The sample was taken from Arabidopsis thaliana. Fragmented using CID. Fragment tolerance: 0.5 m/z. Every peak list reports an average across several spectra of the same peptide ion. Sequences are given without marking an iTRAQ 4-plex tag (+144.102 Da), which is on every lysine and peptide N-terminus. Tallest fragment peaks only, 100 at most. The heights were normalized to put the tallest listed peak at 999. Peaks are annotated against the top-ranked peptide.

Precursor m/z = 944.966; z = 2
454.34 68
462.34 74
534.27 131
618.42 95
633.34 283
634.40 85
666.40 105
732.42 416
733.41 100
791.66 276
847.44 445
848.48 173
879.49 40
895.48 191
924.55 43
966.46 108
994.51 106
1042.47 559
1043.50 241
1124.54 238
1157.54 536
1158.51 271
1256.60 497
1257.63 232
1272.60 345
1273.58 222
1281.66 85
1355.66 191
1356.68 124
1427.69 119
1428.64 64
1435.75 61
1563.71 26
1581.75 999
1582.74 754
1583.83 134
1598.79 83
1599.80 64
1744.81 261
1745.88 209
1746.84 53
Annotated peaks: 454.34 is y2; 895.48 is y5; 1042.47 is y6; 1157.54 is y7; 1256.60 is y8; 1355.66 is y9; 1581.75 is y11; 791.66 is y11²⁺; 534.27 is b3; 633.34 is b4; 847.44 is b6; 994.51 is b7; 1272.60 is b9; 1435.75 is b10; 1598.79 is b11; 1563.71 is y11-H2O; 966.46 is a7; 732.42 is y4 or b5; 634.40 is b4+i; 848.48 is b6+i; 1043.50 is y6+i; 1158.51 is y7+i; 1257.63 is y8+i; 1273.58 is b9+i; 1356.68 is y9+i; 1582.74 is y11+i; 1599.80 is b11+i
Assignment: YPEVVDFYDYYK (0.99)
Elemental formula: C87[13C]6H125N15[15N]2O25; Theoretical neutral mass: 1887.9175 Da; Share of listed intensity explained: 82%; Cleavages seen: 9 of 11; Protein: Ferredoxin-dependent glutamate synthase 1, chloroplastic/mitochondrial (GLU1, Q9ZNZ7); Stretches of unproven order: P2-E3, Y8-D9